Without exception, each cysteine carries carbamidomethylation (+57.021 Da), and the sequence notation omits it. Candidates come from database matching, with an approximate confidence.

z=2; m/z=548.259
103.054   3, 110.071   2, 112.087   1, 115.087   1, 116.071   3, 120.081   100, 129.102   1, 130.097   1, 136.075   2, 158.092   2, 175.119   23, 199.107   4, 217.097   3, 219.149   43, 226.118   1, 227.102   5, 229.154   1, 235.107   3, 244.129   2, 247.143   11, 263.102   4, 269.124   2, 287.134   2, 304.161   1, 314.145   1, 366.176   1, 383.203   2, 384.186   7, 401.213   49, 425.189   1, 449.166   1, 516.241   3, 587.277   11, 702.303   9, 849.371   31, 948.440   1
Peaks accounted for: 112.087 -> R-NH3 immonium, 120.081 -> F immonium, 158.092 -> y1-NH3, 175.119 -> y1, 199.107 -> int PE-CO, 219.149 -> a2, 227.102 -> int PE, 235.107 -> int FD-CO, 247.143 -> b2, 263.102 -> int FD, 287.134 -> y2-NH3, 304.161 -> y2, 383.203 -> y3-H2O, 384.186 -> y3-NH3, 401.213 -> y3, 425.189 -> y7^2+, 449.166 -> int FDAD, 516.241 -> y4, 587.277 -> y5, 702.303 -> y6, 849.371 -> y7, 948.440 -> y8
Top candidate: FVFDADPER
Assignment confidence: confident
Modified residues: none; Chemical formula: C50H70N12O16; Monoisotopic mass: 1094.5033 Da; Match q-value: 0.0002; Organism: Brugia malayi; Neutral mass: 1094.503 Da; Residues whose order the peaks leave open: none

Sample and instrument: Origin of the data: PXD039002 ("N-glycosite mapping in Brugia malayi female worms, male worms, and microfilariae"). The sample was taken from Brugia malayi. The study maps N-linked glycosylation sites across the proteome of the filarial parasite Brugia malayi at three host stages: adult female worms, adult male worms and microfilariae. Tryptic peptides were deglycosylated with PNGase F in 18O water, either without enrichment (total) or after Fbs1-GYR enrichment of N-glycopeptides. Each stage sample was a pooled lysate analysed in technical triplicate. Sample details: material: microfilariae; time: microfilariae; treatment: PNGase F deglycosylation in 18O water; extract: total tryptic peptides (no enrichment). Digestion of the proteins employed trypsin. For these measurements the instrument was Q Exactive and fragmentation was done by HCD.